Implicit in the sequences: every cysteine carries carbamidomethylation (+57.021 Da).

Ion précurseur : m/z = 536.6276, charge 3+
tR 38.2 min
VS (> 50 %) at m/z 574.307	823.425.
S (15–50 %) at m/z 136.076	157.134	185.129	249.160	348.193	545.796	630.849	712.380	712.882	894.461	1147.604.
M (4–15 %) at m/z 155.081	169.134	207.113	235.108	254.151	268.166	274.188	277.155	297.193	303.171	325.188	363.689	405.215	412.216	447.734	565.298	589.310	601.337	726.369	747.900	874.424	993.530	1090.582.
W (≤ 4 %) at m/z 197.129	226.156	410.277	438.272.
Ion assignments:
- 136.076: imm(Y)
- 155.081: GP internal
- 157.134: a2
- 169.134: PV-28 internal
- 185.129: b2
- 197.129: PV internal
- 207.113: AY-28 internal
- 235.108: AY internal
- 249.160: YL-28 internal
- 254.151: GPV internal
- 268.166: LGP internal
- 274.188: y2
- 277.155: YL internal
- 325.188: GPVA internal
- 348.193: b3
- 363.689: y5(2+)
- 405.215: AYLG internal
- 412.216: y6(2+)
- 447.734: y7(2+)
- 545.796: y9(2+)
- 565.298: y10-18(2+)
- 574.307: y10(2+)
- 589.310: y4
- 630.849: y11(2+)
- 712.380: y12(2+)
- 712.882: y12(2+) iso1
- 726.369: y5
- 747.900: y13(2+)
- 823.425: y6
- 894.461: y7
- 993.530: y8
- 1090.582: y9
- 1147.604: y10
First choice: IAYLGPVAPHWEVR
Match confidence: high, 99%
Lower-ranked matches: none
Modified residues: none
Molecular formula: C77H114N20O18
Precursor mass error: -0.6 ppm
Intensity explained: 95%
Bond coverage: 11 of 13
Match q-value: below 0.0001
Protein's organism: Ferrimicrobium acidiphilum
Measured neutral mass: 1606.861 Da

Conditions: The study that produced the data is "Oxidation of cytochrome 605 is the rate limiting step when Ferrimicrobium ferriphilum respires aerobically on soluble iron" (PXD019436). In terms of species, the sample is from Ferrimicrobium acidiphilum DSM 19497. Conditions of this sample: strain: DSM 19497; material: cells. The protease here was trypsin. Mass spectrometer: Orbitrap Fusion. Fragmentation method: HCD.